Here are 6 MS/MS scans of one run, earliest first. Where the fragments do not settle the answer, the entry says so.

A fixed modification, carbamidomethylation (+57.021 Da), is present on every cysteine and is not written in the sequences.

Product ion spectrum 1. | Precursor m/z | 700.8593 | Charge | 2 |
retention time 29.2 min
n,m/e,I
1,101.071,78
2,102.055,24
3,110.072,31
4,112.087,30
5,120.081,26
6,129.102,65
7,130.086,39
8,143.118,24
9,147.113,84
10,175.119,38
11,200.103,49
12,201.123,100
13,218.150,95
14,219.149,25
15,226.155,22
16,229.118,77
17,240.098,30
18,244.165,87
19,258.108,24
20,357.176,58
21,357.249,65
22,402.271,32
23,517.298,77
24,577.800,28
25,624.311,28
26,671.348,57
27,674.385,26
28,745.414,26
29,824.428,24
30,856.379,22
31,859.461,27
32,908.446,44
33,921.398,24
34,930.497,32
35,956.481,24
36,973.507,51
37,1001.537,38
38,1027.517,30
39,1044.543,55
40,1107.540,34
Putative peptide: VEQANNAR[+0.9840]DALAK
Reliability: 99%
Cleavages seen: 10 of 12 | Protein match: Unconventional myosin-VI (MYO6, Q9UM54) | Position in protein: 413-425
Peak labels: 101.071 (imm(Q)); 102.055 (imm(E)); 129.102 (y1-18); 130.086 (y1-17); 147.113 (y1); 200.103 (int. QA); 201.123 (a2); 218.150 (y2); 229.118 (b2); 240.098 (int. EQ-18); 258.108 (int. EQ); 357.176 (b3); 402.271 (y4); 517.298 (y5); 577.800 (y11-18^2); 674.385 (y6); 745.414 (y7); 859.461 (y8); 956.481 (y9-17); 973.507 (y9); 1027.517 (y10-17); 1044.543 (y10)

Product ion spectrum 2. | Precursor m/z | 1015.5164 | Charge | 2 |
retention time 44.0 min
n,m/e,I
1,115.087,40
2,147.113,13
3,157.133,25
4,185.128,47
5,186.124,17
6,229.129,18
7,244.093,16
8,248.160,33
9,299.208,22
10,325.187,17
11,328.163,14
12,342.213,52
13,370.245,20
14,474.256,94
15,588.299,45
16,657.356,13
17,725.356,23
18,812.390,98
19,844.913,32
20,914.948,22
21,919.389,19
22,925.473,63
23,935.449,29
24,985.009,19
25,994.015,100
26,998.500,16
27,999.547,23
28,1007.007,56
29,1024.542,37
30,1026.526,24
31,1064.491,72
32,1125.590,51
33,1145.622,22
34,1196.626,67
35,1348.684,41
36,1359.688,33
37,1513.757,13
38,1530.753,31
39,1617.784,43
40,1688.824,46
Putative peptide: LAR[+0.9840]ASGNYATVISHNPETK
Reliability: 99%
Cleavages seen: 15 of 18 | Protein match: Large ribosomal subunit protein uL2 (RPL8, P62917) | Position in protein: 126-144
Peak labels: 147.113 (y1); 157.133 (a2); 185.128 (b2); 229.129 (int. AR[+0.9840]); 248.160 (y2); 325.187 (b3-17); 342.213 (b3); 474.256 (y4); 588.299 (y5); 725.356 (y6); 812.390 (y7); 844.913 (y16^2); 914.948 (y17-17^2); 925.473 (y8); 1007.007 (prec-17^2); 1024.542 (y9); 1125.590 (y10); 1196.626 (y11); 1359.688 (y12); 1530.753 (y14); 1617.784 (y15); 1688.824 (y16)

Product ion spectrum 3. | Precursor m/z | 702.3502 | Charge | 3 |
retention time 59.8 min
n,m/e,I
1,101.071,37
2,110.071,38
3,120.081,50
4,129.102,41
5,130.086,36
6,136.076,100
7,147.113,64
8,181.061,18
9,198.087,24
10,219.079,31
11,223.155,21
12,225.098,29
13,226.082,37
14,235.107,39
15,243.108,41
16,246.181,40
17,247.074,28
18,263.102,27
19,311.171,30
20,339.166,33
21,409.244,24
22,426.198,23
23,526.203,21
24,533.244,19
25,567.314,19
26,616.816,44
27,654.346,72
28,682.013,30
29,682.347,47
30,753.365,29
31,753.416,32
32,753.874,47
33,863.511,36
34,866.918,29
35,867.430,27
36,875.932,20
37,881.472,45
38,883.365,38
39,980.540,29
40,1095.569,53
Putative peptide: QNLSR[+0.9840]SWHDVQVSSAYVK
Reliability: 65%
Alternatives: QNLSRSWHDVQVSSAYVK via the M+1 peak 20%; QN[+0.9840]LSRSWHDVQVSSAYVK 10%
Protein match: Tumor protein D54 (TPD52L2, O43399) | Position in protein: 91-108
Peak labels, assuming the first: 101.071 (a1); 110.071 (imm(H)); 129.102 (y1-18); 130.086 (y1-17); 136.076 (imm(Y)); 147.113 (y1); 225.098 (b2-18); 226.082 (b2-17); 235.107 (int. AY); 243.108 (b2); 246.181 (y2); 339.166 (b3-17); 409.244 (y3); 426.198 (b4-17); 526.203 (int. SWHD); 567.314 (y5); 616.816 (y11^2); 654.346 (y6); 753.365 (y13^2); 753.416 (y7); 753.874 (y13^2 iso1); 866.918 (y15-17^2); 881.472 (y8); 980.540 (y9); 1095.569 (y10)

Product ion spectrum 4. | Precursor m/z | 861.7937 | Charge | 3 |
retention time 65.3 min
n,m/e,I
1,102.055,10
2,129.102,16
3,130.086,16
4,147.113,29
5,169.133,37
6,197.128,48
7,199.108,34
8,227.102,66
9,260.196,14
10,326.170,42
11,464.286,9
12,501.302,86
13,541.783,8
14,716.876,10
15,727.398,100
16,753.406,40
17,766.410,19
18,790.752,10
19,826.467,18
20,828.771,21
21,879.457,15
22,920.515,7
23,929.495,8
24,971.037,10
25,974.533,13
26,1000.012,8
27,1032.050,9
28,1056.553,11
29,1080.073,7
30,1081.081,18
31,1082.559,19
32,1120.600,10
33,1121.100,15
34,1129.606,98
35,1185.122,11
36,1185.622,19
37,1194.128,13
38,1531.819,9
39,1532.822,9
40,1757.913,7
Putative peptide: VPEPGYTKVPEPGSIKVPDQ[+0.9840]GFIK
Reliability: 90%
Cleavages seen: 9 of 23 | Protein match: Small proline-rich protein 3 (SPRR3, Q9UBC9) | Position in protein: 101-124
Peak labels: 102.055 (imm(E)); 129.102 (y1-18); 130.086 (y1-17); 147.113 (y1); 169.133 (a2); 197.128 (b2); 199.108 (int. PE-28); 227.102 (int. PE); 260.196 (y2); 326.170 (b3); 464.286 (y4); 753.406 (y21^3); 828.771 (y23^3); 920.515 (y17^2); 971.037 (y18^2); 1081.081 (y20^2); 1120.600 (y21-18^2); 1121.100 (y21-17^2); 1129.606 (y21^2); 1185.122 (y22-18^2); 1185.622 (y22-17^2); 1194.128 (y22^2)

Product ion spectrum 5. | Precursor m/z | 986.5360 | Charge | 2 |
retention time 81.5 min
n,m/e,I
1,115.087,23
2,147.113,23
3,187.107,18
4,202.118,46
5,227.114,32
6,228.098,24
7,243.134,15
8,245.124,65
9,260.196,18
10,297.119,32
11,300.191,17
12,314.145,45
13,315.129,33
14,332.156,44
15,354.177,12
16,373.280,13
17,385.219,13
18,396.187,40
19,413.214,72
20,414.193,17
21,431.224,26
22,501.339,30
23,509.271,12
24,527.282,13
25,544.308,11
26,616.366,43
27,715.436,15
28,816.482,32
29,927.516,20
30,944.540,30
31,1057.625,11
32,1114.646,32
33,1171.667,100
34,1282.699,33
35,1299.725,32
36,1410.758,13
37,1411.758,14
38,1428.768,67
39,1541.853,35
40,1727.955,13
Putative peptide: SR[+0.9840]SVIEQGGIQTVDQLIK
Reliability: 99%
Cleavages seen: 16 of 17 | Protein match: Programmed cell death 6-interacting protein (PDCD6IP, Q8WUM4) | Position in protein: 421-438
Peak labels: 147.113 (y1); 187.107 (int. SV); 227.114 (b2-18); 228.098 (b2-17); 243.134 (int. IE); 245.124 (b2); 260.196 (y2); 300.191 (int. SVI); 314.145 (b3-18); 315.129 (b3-17); 332.156 (b3); 373.280 (y3); 413.214 (b4-18); 431.224 (b4); 501.339 (y4); 527.282 (b5-17); 544.308 (b5); 616.366 (y5); 715.436 (y6); 816.482 (y7); 927.516 (y8-17); 944.540 (y8); 1057.625 (y9); 1114.646 (y10); 1171.667 (y11); 1282.699 (y12-17); 1299.725 (y12); 1410.758 (y13-18); 1411.758 (y13-18 iso1); 1428.768 (y13); 1541.853 (y14); 1727.955 (y16)

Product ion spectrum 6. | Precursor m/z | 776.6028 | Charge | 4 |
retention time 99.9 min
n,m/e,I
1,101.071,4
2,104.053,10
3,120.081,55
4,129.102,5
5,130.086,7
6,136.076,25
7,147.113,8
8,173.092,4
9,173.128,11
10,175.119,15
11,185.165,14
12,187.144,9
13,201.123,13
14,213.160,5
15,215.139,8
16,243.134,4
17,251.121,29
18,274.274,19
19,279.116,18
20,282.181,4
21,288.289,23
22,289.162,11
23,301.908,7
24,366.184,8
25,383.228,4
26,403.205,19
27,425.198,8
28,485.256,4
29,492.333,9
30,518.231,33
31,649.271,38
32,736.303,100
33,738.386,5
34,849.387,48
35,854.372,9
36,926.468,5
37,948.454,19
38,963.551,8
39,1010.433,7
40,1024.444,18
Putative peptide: MFFDAELSQMQTHVSDTSVVLSMDNNR via the M+1 peak
Reliability: 90%
Cleavages seen: 10 of 26 | Protein match: Keratin, type II cytoskeletal 5 (KRT5, P13647) | Position in protein: 305-331
Peak labels: 101.071 (imm(Q)); 104.053 (imm(M)); 120.081 (imm(F)); 173.128 (int. LS-28); 175.119 (y1); 185.165 (int. VL-28); 201.123 (int. LS); 213.160 (int. VL); 215.139 (int. EL-28); 243.134 (int. EL); 251.121 (a2); 279.116 (b2); 289.162 (y2); 403.205 (y3); 425.198 (y7^2); 518.231 (y4); 649.271 (y5); 736.303 (y6); 849.387 (y7); 854.372 (b7); 948.454 (y8)

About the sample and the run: Sample organism: Homo sapiens. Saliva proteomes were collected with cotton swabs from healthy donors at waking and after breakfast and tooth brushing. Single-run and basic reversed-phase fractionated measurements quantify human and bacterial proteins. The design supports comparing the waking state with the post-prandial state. Conditions of this sample: material: saliva; clinical group: healthy; fraction: 6. Protein cleavage by trypsin. For these spectra the fragmentation method was HCD.